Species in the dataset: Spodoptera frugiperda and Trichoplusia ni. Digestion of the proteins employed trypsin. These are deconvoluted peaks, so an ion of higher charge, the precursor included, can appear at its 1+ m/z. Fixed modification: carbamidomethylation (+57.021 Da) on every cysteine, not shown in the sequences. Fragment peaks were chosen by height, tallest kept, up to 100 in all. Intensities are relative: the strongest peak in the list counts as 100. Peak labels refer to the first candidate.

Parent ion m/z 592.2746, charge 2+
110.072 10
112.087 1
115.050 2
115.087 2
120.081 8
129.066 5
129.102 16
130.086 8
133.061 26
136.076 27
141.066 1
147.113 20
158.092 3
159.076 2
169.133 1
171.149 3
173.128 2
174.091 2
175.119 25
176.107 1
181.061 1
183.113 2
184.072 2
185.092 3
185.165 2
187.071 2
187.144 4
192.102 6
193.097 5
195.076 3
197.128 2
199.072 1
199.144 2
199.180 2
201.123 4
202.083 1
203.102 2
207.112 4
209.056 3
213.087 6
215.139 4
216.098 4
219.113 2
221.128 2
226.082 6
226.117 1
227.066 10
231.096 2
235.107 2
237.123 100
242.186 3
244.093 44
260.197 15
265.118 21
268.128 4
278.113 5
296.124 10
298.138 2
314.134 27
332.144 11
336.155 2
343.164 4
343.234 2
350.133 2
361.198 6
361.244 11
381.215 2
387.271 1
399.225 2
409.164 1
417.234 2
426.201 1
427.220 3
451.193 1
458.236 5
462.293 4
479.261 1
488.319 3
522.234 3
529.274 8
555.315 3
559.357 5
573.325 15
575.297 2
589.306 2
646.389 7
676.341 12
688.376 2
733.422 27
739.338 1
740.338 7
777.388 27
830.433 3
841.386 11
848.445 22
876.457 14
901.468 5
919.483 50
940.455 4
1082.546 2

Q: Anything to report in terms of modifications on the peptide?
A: Yes, as follows: oxidation on M8.

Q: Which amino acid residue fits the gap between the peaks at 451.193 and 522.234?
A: The gap is 71.041, which matches alanine (A), residue mass 71.037.

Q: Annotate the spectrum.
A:
175.119 → y1 +R
451.193 → y3 +M(ox)E
522.234 → y4 +A
740.338 → y6 +FA
841.386 → y7 +T
940.455 → y8 +V
244.093 → b2 +DQ
343.164 → b3 +V
158.092 → y1-NH3
458.236 → y4-CH4SO
529.274 → y5-CH4SO
676.341 → y6-CH4SO
777.388 → y7-CH4SO
876.457 → y8-CH4SO
226.082 → b2-H2O
227.066 → b2-NH3
426.201 → b4-H2O
216.098 → a2
112.087 → immonium R-NH3
120.081 → immonium F

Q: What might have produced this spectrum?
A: DQVTFAAM(ox)ER, 99%

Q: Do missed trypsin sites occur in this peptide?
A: No.

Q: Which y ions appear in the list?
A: y1, y3, y4, y6, y7 and y8.

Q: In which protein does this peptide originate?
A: DNA-(apurinic or apyrimidinic site) lyase (SFRICE_003330, A0A2H1VPM8, Spodoptera frugiperda), residues 160 to 169; it is shared, with other genes numbering 2.